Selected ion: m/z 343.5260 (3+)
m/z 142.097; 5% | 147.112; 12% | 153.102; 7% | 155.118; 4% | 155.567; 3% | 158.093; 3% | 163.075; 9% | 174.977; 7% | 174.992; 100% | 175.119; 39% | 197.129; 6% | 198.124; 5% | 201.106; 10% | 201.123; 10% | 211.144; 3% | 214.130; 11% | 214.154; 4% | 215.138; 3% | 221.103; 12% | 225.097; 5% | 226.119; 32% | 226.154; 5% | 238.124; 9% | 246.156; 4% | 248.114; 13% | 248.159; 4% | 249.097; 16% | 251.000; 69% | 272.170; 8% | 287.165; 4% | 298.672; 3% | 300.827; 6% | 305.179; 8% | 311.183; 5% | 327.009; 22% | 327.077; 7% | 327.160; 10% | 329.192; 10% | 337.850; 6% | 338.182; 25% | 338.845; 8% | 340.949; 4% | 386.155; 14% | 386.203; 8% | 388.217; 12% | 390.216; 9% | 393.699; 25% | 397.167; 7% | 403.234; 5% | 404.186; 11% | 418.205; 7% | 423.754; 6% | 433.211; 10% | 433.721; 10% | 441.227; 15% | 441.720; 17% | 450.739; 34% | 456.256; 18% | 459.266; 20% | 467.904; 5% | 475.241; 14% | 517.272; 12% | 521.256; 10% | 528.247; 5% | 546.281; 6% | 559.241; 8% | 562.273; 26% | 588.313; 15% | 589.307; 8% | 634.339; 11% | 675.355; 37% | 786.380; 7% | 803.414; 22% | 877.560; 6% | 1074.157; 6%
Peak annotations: y1 +R (175.12); y2 +Y (338.18); y3 +H (475.24); y3++ (238.12); y4 +S (562.27); y5 +L (675.36); y6 +Q (803.41); y7++ +P (450.74); y7+++ (300.83); b2 +KP (226.15); y1-NH3 (158.09); y6-NH3 (786.38); y6-NH3++ (393.70); prec-NH3+++ (337.85)
Possible identities:
1) KPQLSHYR 0.99
Elemental formula: C46H73N15O12
Theoretical neutral mass: 1027.5563 Da
Mass error: -0.1 ppm
Protein's organism: Homo sapiens
Order not fixed by the main ion series: none

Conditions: The origin of the sample is Homo sapiens. The proteins underwent trypsin digestion. The instrument in this experiment was Q Exactive.